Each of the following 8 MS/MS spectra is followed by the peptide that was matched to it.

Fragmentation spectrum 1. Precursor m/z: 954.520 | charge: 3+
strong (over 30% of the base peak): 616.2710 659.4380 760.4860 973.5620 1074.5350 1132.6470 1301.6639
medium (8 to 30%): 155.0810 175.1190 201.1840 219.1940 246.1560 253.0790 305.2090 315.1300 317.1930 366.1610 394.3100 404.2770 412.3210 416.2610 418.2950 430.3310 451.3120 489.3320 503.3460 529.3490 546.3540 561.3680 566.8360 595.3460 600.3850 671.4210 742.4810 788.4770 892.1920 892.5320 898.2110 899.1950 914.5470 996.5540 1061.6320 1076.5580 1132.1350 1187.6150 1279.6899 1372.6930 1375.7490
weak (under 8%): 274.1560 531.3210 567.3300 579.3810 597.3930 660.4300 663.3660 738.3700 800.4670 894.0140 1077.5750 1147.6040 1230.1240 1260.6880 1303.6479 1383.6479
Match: (+304.21)-LAGLTPGFAGADIANIC(+57.02)NEAAIVAAR at M+1 [high]
Intensity explained: 50%
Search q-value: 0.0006
Interpreted peaks: 760.4860 -> b5, 1074.5350 -> y10, 1301.6639 -> y12, 659.4380 -> b4, 1375.7490 -> b12, 1372.6930 -> y13, 418.2950 -> b1, 1061.6320 -> b8, 317.1930 -> y3, 671.4210 -> y7, 914.5470 -> b7, 1187.6150 -> y11, 416.2610 -> y4, 742.4810 -> b5-H2O, 529.3490 -> y5, 489.3320 -> b2, 175.1190 -> y1, 315.1300 -> internal NEA, 600.3850 -> y6, 246.1560 -> y2, 546.3540 -> b3, 155.0810 -> internal PG, 800.4670 -> y8

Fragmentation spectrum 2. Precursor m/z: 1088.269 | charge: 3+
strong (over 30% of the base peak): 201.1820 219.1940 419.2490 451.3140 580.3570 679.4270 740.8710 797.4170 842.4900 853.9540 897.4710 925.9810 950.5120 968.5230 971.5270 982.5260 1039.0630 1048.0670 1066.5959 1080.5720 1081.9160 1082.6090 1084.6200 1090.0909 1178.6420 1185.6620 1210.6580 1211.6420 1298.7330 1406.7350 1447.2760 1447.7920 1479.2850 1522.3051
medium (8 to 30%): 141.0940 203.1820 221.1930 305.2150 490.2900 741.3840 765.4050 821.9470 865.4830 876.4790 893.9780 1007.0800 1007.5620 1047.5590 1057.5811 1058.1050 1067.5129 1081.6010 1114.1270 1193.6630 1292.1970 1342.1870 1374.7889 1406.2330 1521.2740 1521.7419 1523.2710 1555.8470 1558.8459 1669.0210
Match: (+304.21)-NAGLTDREM(+15.99)TALLSGLLTLEYVEK(+304.21) at M+1 [high]
Intensity explained: 54%
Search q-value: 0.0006
Interpreted peaks: 451.3140 -> y1, 982.5260 -> b16++, 842.4900 -> y4, 1066.5959 -> y6-H2O, 1185.6620 -> y7, 1039.0630 -> b17++, 580.3570 -> y2, 853.9540 -> b13++, 797.4170 -> b12++, 971.5270 -> y5, 1084.6200 -> y6, 897.4710 -> b14++, 925.9810 -> b15++, 1210.6580 -> b20++, 740.8710 -> b11++, 679.4270 -> y3, 1080.5720 -> b18-H2O++, 1081.9160 -> prec-H2O+++, 1298.7330 -> y8, 1406.7350 -> b23++ isotope, 419.2490 -> b1, 876.4790 -> b6, 490.2900 -> b2, 1292.1970 -> b21++, 1193.6630 -> y18++, 1406.2330 -> b23++

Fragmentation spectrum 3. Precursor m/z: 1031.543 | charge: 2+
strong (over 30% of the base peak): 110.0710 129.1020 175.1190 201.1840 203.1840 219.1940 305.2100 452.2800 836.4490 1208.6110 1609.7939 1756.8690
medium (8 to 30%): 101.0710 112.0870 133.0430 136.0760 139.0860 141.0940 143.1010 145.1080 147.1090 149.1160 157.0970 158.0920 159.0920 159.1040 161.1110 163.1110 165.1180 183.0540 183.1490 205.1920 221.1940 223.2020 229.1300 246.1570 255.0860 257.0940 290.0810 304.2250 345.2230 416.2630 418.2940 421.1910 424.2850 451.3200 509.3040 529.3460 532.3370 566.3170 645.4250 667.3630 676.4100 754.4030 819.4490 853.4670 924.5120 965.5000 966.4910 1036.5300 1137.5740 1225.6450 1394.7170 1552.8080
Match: (+304.21)-FGGTSVATAEC(+57.02)FLAVAR at M+1 [high]
Intensity explained: 44%
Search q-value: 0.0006
Interpreted peaks: 175.1190 -> y1, 452.2800 -> b1, 1609.7939 -> y16, 836.4490 -> y7, 1208.6110 -> y11, 1394.7170 -> y13, 424.2850 -> a1, 416.2630 -> y4, 1036.5300 -> y9, 112.0870 -> imm(R-NH3), 158.0920 -> y1-NH3, 509.3040 -> b2, 754.4030 -> b5, 676.4100 -> y6, 566.3170 -> b3, 853.4670 -> b6, 345.2230 -> y3, 965.5000 -> y8, 924.5120 -> b7, 1137.5740 -> y10, 246.1570 -> y2, 667.3630 -> b4, 529.3460 -> y5, 133.0430 -> imm(C(cam)), 421.1910 -> internal C(+57.02)FL, 229.1300 -> y2-NH3, 1552.8080 -> y15, 1225.6450 -> b10, 290.0810 -> internal EC(+57.02)

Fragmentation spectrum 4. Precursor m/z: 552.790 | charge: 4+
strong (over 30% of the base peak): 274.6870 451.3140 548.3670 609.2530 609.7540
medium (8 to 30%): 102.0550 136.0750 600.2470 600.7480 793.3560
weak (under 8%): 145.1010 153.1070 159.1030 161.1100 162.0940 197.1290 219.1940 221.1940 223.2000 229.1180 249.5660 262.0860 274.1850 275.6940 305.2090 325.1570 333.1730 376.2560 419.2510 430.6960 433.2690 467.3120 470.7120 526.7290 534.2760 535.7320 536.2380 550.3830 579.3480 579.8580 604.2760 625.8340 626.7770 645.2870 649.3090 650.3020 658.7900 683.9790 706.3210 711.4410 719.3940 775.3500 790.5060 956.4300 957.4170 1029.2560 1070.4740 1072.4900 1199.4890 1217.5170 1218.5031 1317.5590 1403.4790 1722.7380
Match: (+304.21)-NDDGSYNM(+15.99)VVEIPK(+304.21) at M+3 [high]
Intensity explained: 54%
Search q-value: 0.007
Interpreted peaks: 274.6870 -> y2++, 548.3670 -> y2, 451.3140 -> y1, 136.0750 -> imm(Y), 793.3560 -> b5, 102.0550 -> imm(E), 305.2090 -> intact tag, 419.2510 -> b1, 262.0860 -> internal NM(+15.99), 229.1180 -> internal VE, 534.2760 -> b2, 706.3210 -> b4, 790.5060 -> y4, 775.3500 -> b5-H2O, 1070.4740 -> b7, 649.3090 -> b3, 956.4300 -> b6, 1217.5170 -> b8, 1199.4890 -> b8-H2O

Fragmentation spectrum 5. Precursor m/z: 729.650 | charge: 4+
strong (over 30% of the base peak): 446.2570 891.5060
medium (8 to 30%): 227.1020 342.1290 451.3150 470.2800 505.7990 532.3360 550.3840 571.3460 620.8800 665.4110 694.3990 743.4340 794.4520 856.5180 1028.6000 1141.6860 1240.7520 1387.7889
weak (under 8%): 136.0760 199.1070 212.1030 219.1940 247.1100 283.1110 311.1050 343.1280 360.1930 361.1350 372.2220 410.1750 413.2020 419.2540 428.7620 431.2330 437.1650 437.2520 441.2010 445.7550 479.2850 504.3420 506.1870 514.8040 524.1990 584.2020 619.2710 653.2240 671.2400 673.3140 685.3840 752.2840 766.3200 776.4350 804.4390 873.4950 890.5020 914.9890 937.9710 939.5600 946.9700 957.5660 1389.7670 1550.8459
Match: (+304.21)-NLPNLTALVM(+15.99)YGTDSIPEDVK(+304.21) at M+1 [high]
Intensity explained: 73%
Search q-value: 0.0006
Interpreted peaks: 446.2570 -> y5++, 891.5060 -> y5, 451.3150 -> y1, 1240.7520 -> b9, 532.3360 -> b2, 665.4110 -> y3, 1141.6860 -> b8, 1028.6000 -> b7, 342.1290 -> internal PED, 550.3840 -> y2, 1387.7889 -> b10, 794.4520 -> y4, 743.4340 -> b4, 227.1020 -> internal PE, 856.5180 -> b5, 199.1070 -> internal PE-CO, 419.2540 -> b1, 437.2520 -> y5-H2O++, 957.5660 -> b6, 437.1650 -> internal YGTD, 311.1050 -> internal M(+15.99)Y, 360.1930 -> internal LVM(+15.99), 413.2020 -> internal DSIP, 776.4350 -> y4-H2O, 939.5600 -> b6-H2O, 247.1100 -> internal VM(+15.99), 1550.8459 -> b11, 361.1350 -> internal GTDS, 136.0760 -> imm(Y), 212.1030 -> internal PN, 283.1110 -> internal M(+15.99)Y-CO, 873.4950 -> y5-H2O, 431.2330 -> internal ALVM(+15.99), 504.3420 -> a2, 410.1750 -> internal VM(+15.99)Y

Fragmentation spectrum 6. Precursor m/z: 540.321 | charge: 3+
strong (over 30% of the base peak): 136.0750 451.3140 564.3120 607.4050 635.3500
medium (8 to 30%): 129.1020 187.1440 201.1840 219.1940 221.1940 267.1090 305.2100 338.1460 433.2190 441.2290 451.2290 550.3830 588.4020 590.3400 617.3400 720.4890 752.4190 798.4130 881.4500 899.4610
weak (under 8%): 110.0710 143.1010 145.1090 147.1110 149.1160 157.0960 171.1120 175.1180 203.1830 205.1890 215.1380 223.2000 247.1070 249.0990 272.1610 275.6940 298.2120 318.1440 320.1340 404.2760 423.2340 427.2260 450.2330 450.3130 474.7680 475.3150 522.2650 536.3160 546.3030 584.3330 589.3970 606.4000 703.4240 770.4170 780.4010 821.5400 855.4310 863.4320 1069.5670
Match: EHALLAYTLGVK(+304.21) [high]
Intensity explained: 81%
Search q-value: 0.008
Interpreted peaks: 451.3140 -> y1, 607.4050 -> y3, 136.0750 -> imm(Y), 635.3500 -> b6, 564.3120 -> b5, 451.2290 -> b4, 550.3830 -> y2, 338.1460 -> b3, 798.4130 -> b7, 881.4500 -> b8-H2O, 267.1090 -> b2, 129.1020 -> internal GV-CO, 899.4610 -> b8, 720.4890 -> y4, 187.1440 -> internal TL-CO, 441.2290 -> b8-H2O++, 617.3400 -> b6-H2O, 433.2190 -> b4-H2O, 305.2100 -> intact tag, 546.3030 -> b5-H2O, 320.1340 -> b3-H2O, 1069.5670 -> b10, 157.0960 -> internal GV, 770.4170 -> a7, 171.1120 -> internal LG, 423.2340 -> a4, 275.6940 -> y2++, 249.0990 -> b2-H2O, 536.3160 -> a5, 215.1380 -> internal TL, 450.2330 -> b8++, 589.3970 -> y3-H2O, 821.5400 -> y5, 110.0710 -> imm(H), 272.1610 -> internal TLG, 298.2120 -> internal ALL, 780.4010 -> b7-H2O

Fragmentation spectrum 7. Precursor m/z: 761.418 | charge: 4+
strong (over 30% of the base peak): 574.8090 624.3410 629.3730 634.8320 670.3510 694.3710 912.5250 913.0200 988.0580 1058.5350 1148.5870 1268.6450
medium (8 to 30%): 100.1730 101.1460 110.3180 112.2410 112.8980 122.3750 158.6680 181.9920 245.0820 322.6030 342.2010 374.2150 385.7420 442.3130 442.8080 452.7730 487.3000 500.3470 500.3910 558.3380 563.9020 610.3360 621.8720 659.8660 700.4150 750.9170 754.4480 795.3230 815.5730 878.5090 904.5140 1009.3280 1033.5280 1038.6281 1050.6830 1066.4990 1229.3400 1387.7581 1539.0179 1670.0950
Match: (+304.21)-LSLTNAEDVASLLAAPLNDEAAAIAQR at M+1 [fairly high]
Intensity explained: 27%
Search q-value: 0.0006
Interpreted peaks: 634.8320 -> y12++, 670.3510 -> y13++, 1268.6450 -> y12, 1058.5350 -> y10, 629.3730 -> y6, 700.4150 -> y7, 1387.7581 -> b11-H2O, 374.2150 -> y3, 487.3000 -> y4, 558.3380 -> y5, 342.2010 -> y7-NH3++

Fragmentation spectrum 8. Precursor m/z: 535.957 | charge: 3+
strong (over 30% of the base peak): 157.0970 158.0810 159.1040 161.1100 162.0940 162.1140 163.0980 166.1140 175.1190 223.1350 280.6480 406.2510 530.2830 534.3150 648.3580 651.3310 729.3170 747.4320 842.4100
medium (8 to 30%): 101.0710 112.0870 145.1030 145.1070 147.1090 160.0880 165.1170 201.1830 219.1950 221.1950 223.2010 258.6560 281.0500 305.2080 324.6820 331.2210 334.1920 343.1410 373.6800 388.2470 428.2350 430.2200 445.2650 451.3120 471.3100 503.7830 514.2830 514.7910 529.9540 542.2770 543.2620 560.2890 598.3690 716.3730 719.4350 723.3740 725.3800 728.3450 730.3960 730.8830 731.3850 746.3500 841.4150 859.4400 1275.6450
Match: (+304.21)-TQNVLGEN(+0.98)NRR [fairly high] / (+304.21)-TQNVLGENN(+0.98)RR [very low]
Intensity explained: 48%
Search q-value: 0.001
Interpreted peaks (first sequence): 648.3580 -> b3, 223.1350 -> y3++, 166.1140 -> y2++, 175.1190 -> y1, 534.3150 -> b2, 729.3170 -> y6-NH3, 530.2830 -> prec-NH3+++, 747.4320 -> b4, 280.6480 -> y4++, 842.4100 -> y7-NH3, 746.3500 -> y6, 859.4400 -> y7, 730.3960 -> b4-NH3, 430.2200 -> y7++, 728.3450 -> y6-H2O, 529.9540 -> prec-H2O+++, 331.2210 -> y2, 543.2620 -> y4-NH3, 112.0870 -> imm(R-NH3), 1275.6450 -> b9, 716.3730 -> b10++, 719.4350 -> a4, 428.2350 -> y3-NH3, 373.6800 -> y6++, 445.2650 -> y3, 560.2890 -> y4, 101.0710 -> imm(Q), 841.4150 -> y7-H2O, 542.2770 -> y4-H2O

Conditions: organism=Phaeodactylum tricornutum. Enzyme used for proteolysis: trypsin. Instrument of acquisition: LTQ Orbitrap Velos.